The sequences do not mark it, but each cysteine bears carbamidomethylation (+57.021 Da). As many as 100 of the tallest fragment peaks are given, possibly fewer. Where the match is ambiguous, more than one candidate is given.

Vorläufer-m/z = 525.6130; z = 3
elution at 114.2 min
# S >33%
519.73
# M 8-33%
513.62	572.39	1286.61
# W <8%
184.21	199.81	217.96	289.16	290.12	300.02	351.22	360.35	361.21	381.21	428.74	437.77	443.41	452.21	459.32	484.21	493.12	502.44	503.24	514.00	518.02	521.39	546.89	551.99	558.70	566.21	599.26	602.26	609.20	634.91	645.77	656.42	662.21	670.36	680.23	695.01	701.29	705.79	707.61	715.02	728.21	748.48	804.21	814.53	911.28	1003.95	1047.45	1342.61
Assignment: EGTADDTALELVAAAK
Est. probability: 99%
Molecular formula: C66H111N17O27
Theoretical neutral mass: 1573.7835 Da
Explained intensity: 66%
Fragment ions: precursor-H2O^3+ at 519.73, y6 at 572.39, b13 at 1286.61, y5 at 459.32, b12-H2O^2+ at 599.26, y3 at 289.16, b10^2+ at 502.44, y7 at 701.29, b9-H2O^2+ at 428.74, b9^2+ at 437.77, y8 at 814.53, b11^2+ at 558.70, b13-H2O^2+ at 634.91, b14-H2O^2+ at 670.36, b10-H2O^2+ at 493.12, y7^2+ at 351.22

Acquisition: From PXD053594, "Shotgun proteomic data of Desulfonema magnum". The sample analysed here came from Desulfonema magnum str. Montpellier. Digestion protease: trypsin. The measurements were made on Bruker Daltonics amaZon series. Expect fragment mass errors of up to 0.5 m/z.